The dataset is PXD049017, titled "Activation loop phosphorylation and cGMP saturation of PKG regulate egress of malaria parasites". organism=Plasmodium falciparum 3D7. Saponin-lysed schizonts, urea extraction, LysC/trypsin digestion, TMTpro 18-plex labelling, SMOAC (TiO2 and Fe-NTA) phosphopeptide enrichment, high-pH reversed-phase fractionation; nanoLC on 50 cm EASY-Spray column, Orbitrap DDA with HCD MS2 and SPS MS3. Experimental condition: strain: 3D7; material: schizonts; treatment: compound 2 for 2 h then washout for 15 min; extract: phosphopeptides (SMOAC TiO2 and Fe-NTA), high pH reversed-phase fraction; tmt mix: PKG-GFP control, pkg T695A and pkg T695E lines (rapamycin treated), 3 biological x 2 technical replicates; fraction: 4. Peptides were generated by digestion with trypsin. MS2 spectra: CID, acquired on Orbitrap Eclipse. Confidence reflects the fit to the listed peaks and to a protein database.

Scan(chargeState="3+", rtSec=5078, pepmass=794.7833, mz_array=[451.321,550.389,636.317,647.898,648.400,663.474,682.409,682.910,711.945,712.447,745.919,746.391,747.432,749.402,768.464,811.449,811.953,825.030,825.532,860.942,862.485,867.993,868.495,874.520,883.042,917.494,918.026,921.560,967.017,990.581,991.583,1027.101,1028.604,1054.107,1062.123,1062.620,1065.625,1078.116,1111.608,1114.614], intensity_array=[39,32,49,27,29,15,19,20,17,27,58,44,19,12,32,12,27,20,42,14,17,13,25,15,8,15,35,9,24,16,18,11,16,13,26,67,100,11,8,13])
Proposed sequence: [TMTpro]-SEDIIK[TMTpro]S[Phospho]EEIVK[TMTpro] 0.99
Molecular formula: C84[13C]21H180N17[15N]6O35P | Calculated mass: 2381.3276 Da | Precursor mass error: +0.2 ppm | Share of listed intensity explained: 41% | Protein: Kelch domain-containing protein, putative (PF3D7_1125700, Q8IIA7) | Order not shown by the fragments: S1-D3
Assigned peaks: y1 = 451.321; y2 = 550.389; y3 = 663.474; y5 = 921.560; b3 = 636.317; b4 = 749.402; b5 = 862.485; b6^2+ = 647.898; y6-H3PO4 = 990.581; y7-H3PO4^2+ = 711.945; y9-H3PO4^2+ = 825.030; b7-H3PO4^2+ = 682.409; b9-H3PO4^2+ = 811.449; b10-H3PO4^2+ = 867.993; b6^2+ isotope = 648.400; b7-H3PO4^2+ isotope = 682.910; y7-H3PO4^2+ isotope = 712.447; b10-H3PO4^2+ isotope = 868.495; y6-H3PO4 isotope = 991.583